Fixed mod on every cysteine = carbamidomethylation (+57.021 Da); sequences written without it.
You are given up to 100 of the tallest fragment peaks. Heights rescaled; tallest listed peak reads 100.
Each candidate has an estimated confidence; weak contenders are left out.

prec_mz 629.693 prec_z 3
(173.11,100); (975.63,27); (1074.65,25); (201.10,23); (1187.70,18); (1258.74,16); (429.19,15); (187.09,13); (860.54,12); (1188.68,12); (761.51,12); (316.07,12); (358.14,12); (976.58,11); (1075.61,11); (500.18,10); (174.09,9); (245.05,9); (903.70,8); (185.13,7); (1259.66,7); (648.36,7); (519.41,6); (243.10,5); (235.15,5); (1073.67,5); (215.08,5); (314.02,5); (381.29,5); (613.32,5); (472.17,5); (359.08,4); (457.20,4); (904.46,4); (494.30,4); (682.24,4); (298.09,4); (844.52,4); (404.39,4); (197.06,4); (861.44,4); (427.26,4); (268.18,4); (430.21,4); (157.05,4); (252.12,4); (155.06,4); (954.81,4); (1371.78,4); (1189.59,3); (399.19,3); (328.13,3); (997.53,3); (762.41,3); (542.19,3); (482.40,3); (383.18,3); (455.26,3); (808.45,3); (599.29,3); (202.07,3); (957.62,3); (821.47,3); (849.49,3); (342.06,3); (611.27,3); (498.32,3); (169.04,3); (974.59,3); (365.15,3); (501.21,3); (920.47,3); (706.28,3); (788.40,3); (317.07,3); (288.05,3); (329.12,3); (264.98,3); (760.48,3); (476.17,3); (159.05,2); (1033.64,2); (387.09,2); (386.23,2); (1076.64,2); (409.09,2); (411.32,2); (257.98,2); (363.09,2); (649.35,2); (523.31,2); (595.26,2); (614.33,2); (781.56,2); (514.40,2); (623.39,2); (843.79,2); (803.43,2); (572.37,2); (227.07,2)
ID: SLADELALVDVLEDK(+8.01)LK(+8.01)
Assignment confidence: almost certain
Other contenders: nothing close
Mods: a heavy SILAC label on K15 and a heavy SILAC label on K17
Calculated mass: 1886.0583 Da
Share of listed intensity explained: 50%
Backbone bonds with an ion: 14 of 16
Species: Homo sapiens
Precursor neutral mass: 1886.057 Da
Assigned peaks: 155.06 = y1, 173.11 = a2, 201.10 = b2, 268.18 = y2, 404.39 = y3, 519.41 = y4, 648.36 = y5, 649.35 = y5 M+1, 761.51 = y6, 762.41 = y6 M+1, 808.45 = y14^2+, 860.54 = y7, 861.44 = y7 M+1, 975.63 = y8, 976.58 = y8 M+1, 1074.65 = y9, 1075.61 = y9 M+1, 1187.70 = y10, 1188.68 = y10 M+1, 1258.74 = y11, 1259.66 = y11 M+1, 1371.78 = y12

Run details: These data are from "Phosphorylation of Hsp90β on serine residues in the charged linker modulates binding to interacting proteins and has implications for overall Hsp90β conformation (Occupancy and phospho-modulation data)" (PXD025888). Sample origin: Homo sapiens. Mass spectrometer: Orbitrap Fusion. Expect fragment mass errors of up to 0.5 m/z.